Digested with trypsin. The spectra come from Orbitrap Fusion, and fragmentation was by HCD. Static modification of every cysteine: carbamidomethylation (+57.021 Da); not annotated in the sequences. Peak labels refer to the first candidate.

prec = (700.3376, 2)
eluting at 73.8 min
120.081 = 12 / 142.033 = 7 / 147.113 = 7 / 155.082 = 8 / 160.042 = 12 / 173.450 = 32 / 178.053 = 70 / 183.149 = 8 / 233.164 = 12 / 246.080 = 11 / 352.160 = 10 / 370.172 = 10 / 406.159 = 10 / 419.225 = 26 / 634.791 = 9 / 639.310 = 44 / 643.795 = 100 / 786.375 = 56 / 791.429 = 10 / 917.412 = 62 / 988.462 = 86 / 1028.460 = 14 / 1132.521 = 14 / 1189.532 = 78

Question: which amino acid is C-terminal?
K, that is, lysine.

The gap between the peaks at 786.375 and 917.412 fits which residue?
gap=131.037; residue=methionine (M); residue mass=131.040

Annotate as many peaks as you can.
147.113 y1; 419.225 y4; 639.310 y6; 786.375 y7; 917.412 y8; 1132.521 y10; 1189.532 y11; 643.795 y12²⁺; 1028.460 y9-NH3; 634.791 y12-H2O²⁺; 183.149 a2; 155.082 PG internal; 370.172 PGSQ internal; 120.081 imm F

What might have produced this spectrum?
LPGSQMFGYGQSK
Assignment confidence: 0.99
Alternatives: none close